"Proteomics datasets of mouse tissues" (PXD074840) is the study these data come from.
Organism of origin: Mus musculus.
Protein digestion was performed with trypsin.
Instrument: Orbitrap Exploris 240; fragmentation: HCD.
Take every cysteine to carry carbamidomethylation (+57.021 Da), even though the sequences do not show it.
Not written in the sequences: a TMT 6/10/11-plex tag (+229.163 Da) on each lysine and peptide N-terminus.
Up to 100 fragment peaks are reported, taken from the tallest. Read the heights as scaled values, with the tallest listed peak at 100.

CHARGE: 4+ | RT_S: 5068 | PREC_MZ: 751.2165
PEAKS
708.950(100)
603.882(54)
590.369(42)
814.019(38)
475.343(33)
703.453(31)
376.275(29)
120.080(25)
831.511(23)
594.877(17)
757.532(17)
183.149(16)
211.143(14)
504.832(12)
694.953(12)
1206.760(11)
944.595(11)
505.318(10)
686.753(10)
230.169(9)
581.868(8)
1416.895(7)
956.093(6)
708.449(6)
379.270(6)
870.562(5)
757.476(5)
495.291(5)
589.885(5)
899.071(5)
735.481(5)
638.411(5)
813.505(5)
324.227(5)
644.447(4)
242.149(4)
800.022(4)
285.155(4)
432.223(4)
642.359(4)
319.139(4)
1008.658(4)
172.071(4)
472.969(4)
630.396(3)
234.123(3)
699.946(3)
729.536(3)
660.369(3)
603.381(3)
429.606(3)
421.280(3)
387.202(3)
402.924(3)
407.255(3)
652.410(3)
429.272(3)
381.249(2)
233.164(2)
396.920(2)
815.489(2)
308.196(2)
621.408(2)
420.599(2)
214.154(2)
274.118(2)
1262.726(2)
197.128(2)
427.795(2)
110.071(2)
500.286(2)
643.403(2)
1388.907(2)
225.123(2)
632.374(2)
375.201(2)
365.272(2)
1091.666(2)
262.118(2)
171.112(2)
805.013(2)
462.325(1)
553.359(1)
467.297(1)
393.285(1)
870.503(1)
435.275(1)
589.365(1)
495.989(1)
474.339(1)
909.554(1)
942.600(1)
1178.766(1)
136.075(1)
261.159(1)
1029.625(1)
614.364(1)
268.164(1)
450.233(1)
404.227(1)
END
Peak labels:
y1 376.28
y2 475.34
y3 590.37
y4 703.45
y5 831.51
y6 944.60
y7 1091.67
y9 1262.73
b2 644.45
b3 757.53
b3^2 379.27
b4^2 427.80
b6 1008.66
b6^2 504.83
b7^2 553.36
b8 1206.76
b8^2 603.88
b9^2 652.41
b10 1416.90
b10^2 708.95
b11^2 757.48
b12^2 814.02
b13^2 870.56
b14^2 899.07
b15^2 956.09
b16^2 1029.63
y5-18 813.51
y5-18^2 407.26
b8-18^2 594.88
b9-18^2 643.40
b10-18^2 699.95
b12-18^2 805.01
a3 729.54
a8 1178.77
a10 1388.91
int(IG) 171.11
int(GN) 172.07
int(LP-28) 183.15
int(LP) 211.14
int(LQ-28) 214.15
int(FL-28) 233.16
int(NF-28) 234.12
int(LQ) 242.15
int(FL) 261.16
int(NF) 262.12
int(IGN) 285.16
int(LPP) 308.20
int(GNF) 319.14
int(LPI) 324.23
int(NFL) 375.20
int(PIIG) 381.25
int(PLPI) 421.28
int(IGNF) 432.22
int(PPGPT) 450.23
int(PIIGN) 495.29
int(PIIGNF) 642.36
imm F 120.08
tag ion 230.17
Putative IDs:
* GKLPPGPTPLPIIGNFLQIDVK, 0.99
Modifications: only the fixed ones; Theoretical neutral mass: 3000.8348 Da; Precursor mass error: +0.7 ppm; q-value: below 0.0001; Source protein: Cytochrome P450 2C29 (Cyp2c29, Q64458); Position in protein: 27-48; Neutral mass: 3000.837 Da